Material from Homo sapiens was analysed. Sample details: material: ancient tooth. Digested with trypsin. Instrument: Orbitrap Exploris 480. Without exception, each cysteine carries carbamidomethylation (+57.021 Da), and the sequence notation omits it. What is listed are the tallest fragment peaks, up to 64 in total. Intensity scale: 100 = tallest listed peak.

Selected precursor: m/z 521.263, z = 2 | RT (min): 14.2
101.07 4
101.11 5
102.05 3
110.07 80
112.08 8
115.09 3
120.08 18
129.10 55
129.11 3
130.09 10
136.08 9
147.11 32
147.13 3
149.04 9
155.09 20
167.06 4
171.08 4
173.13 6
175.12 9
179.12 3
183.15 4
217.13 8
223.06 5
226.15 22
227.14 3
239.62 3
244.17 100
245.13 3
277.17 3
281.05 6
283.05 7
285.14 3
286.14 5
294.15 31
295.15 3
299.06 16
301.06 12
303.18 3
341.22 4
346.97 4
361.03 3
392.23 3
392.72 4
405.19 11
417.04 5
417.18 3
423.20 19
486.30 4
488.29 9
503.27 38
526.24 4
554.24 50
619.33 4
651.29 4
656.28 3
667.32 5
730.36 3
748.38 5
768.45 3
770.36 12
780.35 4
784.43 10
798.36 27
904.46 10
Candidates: {"HK[Formyl]EMPFPK": "good"}
Calculated monoisotopic mass: 1040.5113 Da
Share of listed intensity explained: 69%
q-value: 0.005
Protein match: Beta-casein (CSN2, P02666)
Protein positions: 121-128
Organism: Bos taurus
Measured neutral mass: 1040.511 Da
Assignments:
101.07 4 unknown
101.11 5 Imm-K
102.05 3 Imm-E
110.07 80 Imm-H
112.08 8 unknown
115.09 3 unknown
120.08 18 Imm-F
129.10 55 y_1-H2O
129.11 3 unknown
130.09 10 y_1-NH3
136.08 9 unknown
147.11 32 y_1
147.13 3 unknown
149.04 9 unknown
155.09 20 unknown
167.06 4 unknown
171.08 4 unknown
173.13 6 unknown
175.12 9 unknown
179.12 3 unknown
183.15 4 unknown
217.13 8 internal PF-CO
223.06 5 unknown
226.15 22 y_2-H2O
227.14 3 y_2-NH3
239.62 3 unknown
244.17 100 y_2
245.13 3 internal PF
277.17 3 unknown
281.05 6 unknown
283.05 7 unknown
285.14 3 unknown
286.14 5 internal K[Formyl]E
294.15 31 b_2
295.15 3 unknown
299.06 16 unknown
301.06 12 unknown
303.18 3 unknown
341.22 4 unknown
346.97 4 unknown
361.03 3 unknown
392.23 3 unknown
392.72 4 unknown
405.19 11 b_3-H2O
417.04 5 unknown
417.18 3 internal K[Formyl]EM
423.20 19 b_3
486.30 4 unknown
488.29 9 y_4
503.27 38 unknown
526.24 4 a_4
554.24 50 b_4
619.33 4 y_5
651.29 4 b_5
656.28 3 unknown
667.32 5 unknown
730.36 3 y_6-H2O
748.38 5 unknown
768.45 3 unknown
770.36 12 a_6
780.35 4 b_6-H2O
784.43 10 unknown
798.36 27 b_6
904.46 10 y_7